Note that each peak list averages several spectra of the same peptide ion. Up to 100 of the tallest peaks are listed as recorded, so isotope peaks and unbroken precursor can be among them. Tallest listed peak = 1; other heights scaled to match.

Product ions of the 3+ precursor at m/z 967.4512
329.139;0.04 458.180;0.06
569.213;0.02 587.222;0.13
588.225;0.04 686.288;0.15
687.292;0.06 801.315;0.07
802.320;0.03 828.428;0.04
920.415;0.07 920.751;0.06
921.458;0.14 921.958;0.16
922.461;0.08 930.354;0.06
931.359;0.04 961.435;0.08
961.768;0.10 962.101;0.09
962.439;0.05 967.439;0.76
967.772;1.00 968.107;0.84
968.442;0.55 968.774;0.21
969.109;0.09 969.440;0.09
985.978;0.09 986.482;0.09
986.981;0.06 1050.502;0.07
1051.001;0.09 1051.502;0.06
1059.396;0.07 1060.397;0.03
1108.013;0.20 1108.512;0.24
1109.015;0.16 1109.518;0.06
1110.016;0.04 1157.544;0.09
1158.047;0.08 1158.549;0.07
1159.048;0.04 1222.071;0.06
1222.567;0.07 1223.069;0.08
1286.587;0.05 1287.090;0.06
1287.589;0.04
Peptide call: AAGEEEVDEEGEEDDAAASLRPGVTVVR
Match confidence: very likely, 90%
PTMs: none; Chemical formula: C118H190N34O51; Theoretical neutral mass: 2899.3319 Da; Share of listed intensity explained: 92%; Protein's organism: Zea mays; Residues the ladder does not order: A1-E4, G11-E12, E13-R28
Identified fragments:
329.139 → b4
458.180 → b5
569.213 → b6-H2O
587.222 → b6
588.225 → b6 isotope
686.288 → b7
687.292 → b7 isotope
801.315 → b8
802.320 → b8 isotope
828.428 → y16++
921.458 → y18++
921.958 → y18++ isotope
922.461 → y18++ 2nd isotope
930.354 → b9
931.359 → b9 isotope
961.435 → precursor-H2O+++
961.768 → precursor-H2O+++ isotope
962.101 → precursor-H2O+++ 2nd isotope
962.439 → precursor-H2O+++ 3rd isotope
967.439 → precursor+++
967.772 → precursor+++ isotope
968.107 → precursor+++ 2nd isotope
968.442 → precursor+++ 3rd isotope
985.978 → y19++
986.482 → y19++ isotope
986.981 → y19++ 2nd isotope
1050.502 → y20++
1051.001 → y20++ isotope
1051.502 → y20++ 2nd isotope
1059.396 → b10
1060.397 → b10 isotope
1108.013 → y21++
1108.512 → y21++ isotope
1109.015 → y21++ 2nd isotope
1109.518 → y21++ 3rd isotope
1157.544 → y22++
1158.047 → y22++ isotope
1158.549 → y22++ 2nd isotope
1159.048 → y22++ 3rd isotope
1222.071 → y23++
1222.567 → y23++ isotope
1223.069 → y23++ 2nd isotope
1286.587 → y24++
1287.090 → y24++ isotope
1287.589 → y24++ 2nd isotope

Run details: This sample is of Zea mays origin. Note that fragmentation was by CID.